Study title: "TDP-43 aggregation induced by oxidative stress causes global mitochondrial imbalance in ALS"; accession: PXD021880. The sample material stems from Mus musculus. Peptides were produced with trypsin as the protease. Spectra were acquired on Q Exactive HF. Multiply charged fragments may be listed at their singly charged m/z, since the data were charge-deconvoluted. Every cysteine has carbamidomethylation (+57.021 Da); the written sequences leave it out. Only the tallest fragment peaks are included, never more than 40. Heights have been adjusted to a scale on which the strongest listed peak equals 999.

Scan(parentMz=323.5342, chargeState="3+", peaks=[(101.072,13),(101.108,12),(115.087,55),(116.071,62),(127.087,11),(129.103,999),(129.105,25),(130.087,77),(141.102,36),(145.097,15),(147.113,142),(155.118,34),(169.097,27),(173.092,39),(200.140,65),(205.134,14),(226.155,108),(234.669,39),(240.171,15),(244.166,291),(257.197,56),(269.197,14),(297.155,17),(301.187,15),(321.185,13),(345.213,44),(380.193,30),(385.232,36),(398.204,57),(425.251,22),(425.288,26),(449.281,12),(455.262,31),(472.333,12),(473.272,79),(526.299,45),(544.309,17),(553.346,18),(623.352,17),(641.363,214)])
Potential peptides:
1. AKKPAGATPK (very high)
Modifications: none; Chemical formula: C43H77N13O12; Precursor error: -0.7 ppm; Matched intensity: 81%; Bonds covered: 9 of 9; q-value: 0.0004; Measured neutral mass: 967.581 Da; Stretches of unproven order: none
Peak annotations: 147.11 (y1) | 244.17 (y2) | 345.21 (y3) | 473.27 (y5) | 544.31 (y6) | 641.36 (y7) | 321.19 (y7++) | 385.23 (y8++) | 449.28 (y9++) | 200.14 (b2) | 425.29 (b4) | 553.35 (b6) | 129.10 (y1-H2O) | 130.09 (y1-NH3) | 226.16 (y2-H2O) | 455.26 (y5-H2O) | 526.30 (y6-H2O) | 623.35 (y7-H2O) | 297.16 (int(PAGA)) | 398.20 (int(PAGAT)) | 101.11 (imm K)